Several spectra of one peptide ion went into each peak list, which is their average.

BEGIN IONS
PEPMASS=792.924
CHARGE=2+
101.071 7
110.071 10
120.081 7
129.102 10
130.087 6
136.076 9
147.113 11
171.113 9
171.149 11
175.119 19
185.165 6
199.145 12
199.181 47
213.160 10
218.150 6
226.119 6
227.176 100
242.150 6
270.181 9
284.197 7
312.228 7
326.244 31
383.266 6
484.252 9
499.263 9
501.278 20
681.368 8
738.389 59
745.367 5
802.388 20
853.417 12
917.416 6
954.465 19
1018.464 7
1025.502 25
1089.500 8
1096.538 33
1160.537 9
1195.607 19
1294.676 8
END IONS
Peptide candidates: {"ILVVAATDGPM[Oxidation]PQTR": "high, 99%"}
Modified residues: oxidation on M11
Molecular formula: C68H117N19O22S
Bond coverage: 10 of 14
Identified fragments: y1 175.119, y4 501.278, y6 745.367, y7 802.388, y8 917.416, y9 1018.464, y10 1089.500, y11 1160.537, b2 227.176, b3 326.244, y4-17 484.252, y6-64 681.368, y7-64 738.389, y8-64 853.417, y9-64 954.465, y10-64 1025.502, y11-64 1096.538, y12-64 1195.607, y13-64 1294.676, a2 199.181, internal VA 171.113, internal VV-28 171.149, internal LV-28 185.165, internal VV 199.145, internal LV 213.160, internal PQ 226.119, internal VAA 242.150, internal VVA 270.181, internal LVV 312.228, internal LVVA 383.266, imm. Q 101.071

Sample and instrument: Sample: Escherichia coli. Fragmentation technique: HCD.